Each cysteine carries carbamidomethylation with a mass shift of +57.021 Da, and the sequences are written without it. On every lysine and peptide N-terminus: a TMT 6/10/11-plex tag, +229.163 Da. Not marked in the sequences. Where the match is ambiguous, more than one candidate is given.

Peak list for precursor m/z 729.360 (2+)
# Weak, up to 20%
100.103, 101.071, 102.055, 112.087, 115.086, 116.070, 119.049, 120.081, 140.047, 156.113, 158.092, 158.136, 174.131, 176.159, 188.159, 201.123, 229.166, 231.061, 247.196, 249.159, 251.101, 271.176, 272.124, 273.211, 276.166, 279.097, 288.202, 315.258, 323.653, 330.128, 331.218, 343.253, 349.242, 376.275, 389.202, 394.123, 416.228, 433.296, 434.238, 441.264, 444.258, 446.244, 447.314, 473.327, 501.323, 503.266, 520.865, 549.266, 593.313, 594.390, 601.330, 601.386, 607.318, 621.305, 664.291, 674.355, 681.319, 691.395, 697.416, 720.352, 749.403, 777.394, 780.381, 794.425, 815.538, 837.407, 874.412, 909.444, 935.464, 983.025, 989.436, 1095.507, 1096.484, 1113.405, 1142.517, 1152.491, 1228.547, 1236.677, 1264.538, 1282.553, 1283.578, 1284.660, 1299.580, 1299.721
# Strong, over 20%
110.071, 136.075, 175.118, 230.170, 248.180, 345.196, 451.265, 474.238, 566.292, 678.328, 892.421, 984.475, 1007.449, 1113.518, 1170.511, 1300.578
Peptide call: DEFGVDDYIR
Est. probability: 99%
Molecular formula: C62[13C]4H97N14[15N]O22; Calculated mass: 1456.7037 Da; Bond coverage: 9 of 9; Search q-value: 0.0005; From protein: HEPN domain-containing protein (NEMVEDRAFT_v1g199235, A7RMC3); Observed mass: 1456.705 Da; Stretches of unproven order: none
Explained peaks: 102.055 Imm-E | 112.087 Imm-R-NH3 | 120.081 Imm-F | 136.075 Imm-Y | 158.092 y1-NH3 | 175.118 y1 | 230.170 intact tag | 231.061 int(DD) | 251.101 int(DY-CO) | 271.176 y2-NH3 | 272.124 int(GVD) | 279.097 int(DY) | 288.202 y2 | 330.128 int(VDD) | 345.196 b1 | 394.123 int(DDY) | 434.238 y3-NH3 | 446.244 a2 | 451.265 y3 | 474.238 b2 | 549.266 y4-NH3 | 566.292 y4 | 593.313 a3 | 621.305 b3 | 664.291 y5-NH3 | 678.328 b4 | 681.319 y5 | 720.352 prec-H2O++ | 749.403 a5 | 777.394 b5 | 780.381 y6 | 837.407 y7 | 874.412 b6-H2O | 892.421 b6 | 984.475 y8 | 989.436 b7-H2O | 1007.449 b7 | 1095.507 y9-H2O | 1096.484 y9-NH3 | 1113.518 y9 | 1142.517 a8 | 1152.491 b8-H2O | 1170.511 b8

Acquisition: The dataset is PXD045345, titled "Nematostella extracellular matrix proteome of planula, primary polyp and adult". Sample organism: Nematostella vectensis. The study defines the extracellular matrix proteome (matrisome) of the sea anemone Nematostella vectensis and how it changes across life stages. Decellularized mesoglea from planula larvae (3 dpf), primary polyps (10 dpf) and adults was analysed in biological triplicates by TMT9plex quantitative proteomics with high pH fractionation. Sample conditions: material: decellularized mesoglea (extracellular matrix). The peptides come from proteins digested with trypsin. The spectra were recorded on Q Exactive.